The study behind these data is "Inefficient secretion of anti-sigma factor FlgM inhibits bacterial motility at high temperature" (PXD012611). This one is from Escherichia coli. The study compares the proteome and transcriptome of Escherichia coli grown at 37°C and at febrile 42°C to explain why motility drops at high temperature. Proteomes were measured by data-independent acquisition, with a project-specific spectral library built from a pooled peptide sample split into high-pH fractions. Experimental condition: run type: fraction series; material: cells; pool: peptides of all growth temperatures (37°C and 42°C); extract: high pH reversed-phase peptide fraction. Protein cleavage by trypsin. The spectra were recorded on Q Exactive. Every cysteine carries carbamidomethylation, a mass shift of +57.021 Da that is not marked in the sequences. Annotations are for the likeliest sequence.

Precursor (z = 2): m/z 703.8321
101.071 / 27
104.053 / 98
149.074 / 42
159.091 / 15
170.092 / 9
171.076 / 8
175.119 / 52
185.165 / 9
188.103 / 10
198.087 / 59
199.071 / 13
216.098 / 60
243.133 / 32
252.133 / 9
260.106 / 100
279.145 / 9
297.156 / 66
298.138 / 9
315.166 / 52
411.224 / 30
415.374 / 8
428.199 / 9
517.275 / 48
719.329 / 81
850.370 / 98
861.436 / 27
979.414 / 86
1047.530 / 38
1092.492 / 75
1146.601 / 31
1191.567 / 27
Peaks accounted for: [(101.07, "a1"), (104.05, "imm M"), (175.12, "y1"), (188.10, "a2"), (198.09, "b2-18"), (199.07, "b2-17"), (216.10, "b2"), (243.13, "internal LE"), (297.16, "b3-18"), (298.14, "b3-17"), (315.17, "b3"), (411.22, "b4-17"), (517.28, "y4"), (719.33, "y6"), (850.37, "y7"), (979.41, "y8"), (1092.49, "y9"), (1191.57, "y10")]
Call: QSVLEMSDVNER
Est. probability: 0.99
Other possibilities: nothing close
Intensity explained: 75%
Cleavages seen: 7 of 11
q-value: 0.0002
Source protein: Lon protease (lon, P0A9M0)
Protein's organism: Escherichia coli
Measured neutral mass: 1405.650 Da
Residues the ladder does not order: Q1-S2, S7-D8, V9-E11